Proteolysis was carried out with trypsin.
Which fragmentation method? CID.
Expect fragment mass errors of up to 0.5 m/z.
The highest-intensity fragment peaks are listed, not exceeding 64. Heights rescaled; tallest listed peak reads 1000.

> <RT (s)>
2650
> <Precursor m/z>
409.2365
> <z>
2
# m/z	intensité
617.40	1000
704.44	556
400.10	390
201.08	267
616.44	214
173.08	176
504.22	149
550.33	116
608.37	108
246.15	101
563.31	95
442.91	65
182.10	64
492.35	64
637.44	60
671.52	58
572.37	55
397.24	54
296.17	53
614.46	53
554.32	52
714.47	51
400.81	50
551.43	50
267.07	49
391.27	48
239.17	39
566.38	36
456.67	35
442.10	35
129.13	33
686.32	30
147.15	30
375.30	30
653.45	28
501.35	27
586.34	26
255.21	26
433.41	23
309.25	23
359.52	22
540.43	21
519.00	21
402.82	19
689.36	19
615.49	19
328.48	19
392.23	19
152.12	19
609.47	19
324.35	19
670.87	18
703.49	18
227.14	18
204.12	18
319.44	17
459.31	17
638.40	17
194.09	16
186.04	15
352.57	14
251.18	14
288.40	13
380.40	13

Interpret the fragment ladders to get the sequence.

Precursor neutral mass is 816.458 Da (m/z 409.2365, charge state 2+).

y series, C-terminal end first, starting from the mass of water plus a proton (19.018):
y1 147.15: +128.13 = K/Q
y2 246.15: +99.00 = V
y3 375.30: +129.15 = E
y4 504.22: +128.92 = E
y5 617.40: +113.18 = L/I
y6 704.44: +87.04 = S
From the final y ion to the full peptide (MH+): 113.03 = L/I

We read the b series from the N-terminus, starting from a proton (1.007):
b2 201.08: +200.07 = a mass that would fit A + E, or L/I + S, or T + V
b ion 572.37: +371.29 = a gap (residues unknown)
b ion 671.52: +99.15 = V
Taking water and the last b ion from MH+ leaves 127.94 = K/Q

Matched peptide: ISIEEVK. Calculated mass: 816.459 Da. The ladders do not distinguish L from I or K from Q.

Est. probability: 99%
Peak labels: 617.40 = y(5) | 704.44 = y(6) | 400.10 = prec-H2O^2 | 201.08 = b(2) | 173.08 = a(2) | 504.22 = y(4) | 246.15 = y(2) | 671.52 = b(6) | 572.37 = b(5) | 296.17 = b(3)-H2O | 554.32 = b(5)-H2O | 129.13 = y(1)-H2O | 686.32 = y(6)-H2O | 147.15 = y(1) | 375.30 = y(3) | 653.45 = b(6)-H2O